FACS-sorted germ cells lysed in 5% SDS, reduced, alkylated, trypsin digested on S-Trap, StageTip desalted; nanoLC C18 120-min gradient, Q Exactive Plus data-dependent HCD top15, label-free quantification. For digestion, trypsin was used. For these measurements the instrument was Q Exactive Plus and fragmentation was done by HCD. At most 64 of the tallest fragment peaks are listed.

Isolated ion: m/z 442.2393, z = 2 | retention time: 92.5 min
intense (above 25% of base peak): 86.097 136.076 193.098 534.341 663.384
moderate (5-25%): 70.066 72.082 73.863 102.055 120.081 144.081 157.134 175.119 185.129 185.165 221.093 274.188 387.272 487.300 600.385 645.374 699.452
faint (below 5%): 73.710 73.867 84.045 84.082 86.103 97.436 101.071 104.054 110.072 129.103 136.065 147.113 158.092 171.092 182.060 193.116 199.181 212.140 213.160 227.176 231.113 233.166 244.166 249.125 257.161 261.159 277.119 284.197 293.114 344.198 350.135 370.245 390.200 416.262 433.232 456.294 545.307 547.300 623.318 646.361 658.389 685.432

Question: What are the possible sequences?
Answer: GYEFIVR - 99%

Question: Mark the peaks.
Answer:
72.082: immonium V
84.045: immonium E-H2O
86.097: immonium L/I
102.055: immonium E
120.081: immonium F
136.076: immonium Y
158.092: y1-NH3
175.119: y1
185.165: int(IV-CO)
193.098: a2
213.160: int(IV)
221.093: b2
233.166: int(FI-CO)
249.125: int(EF-CO)
257.161: y2-NH3
261.159: int(FI)
274.188: y2
277.119: int(EF)
293.114: int(YE)
350.135: b3
370.245: y3-NH3
387.272: y3
390.200: int(EFI)
433.232: precursor-H2O^2
534.341: y4
645.374: y5-H2O
646.361: y5-NH3
663.384: y5
Probably co-isolated: ALVLAQIR (2+), giving b2 185.129, b3 284.197, y3 416.262, y4 487.300, y5 600.385, y6 699.452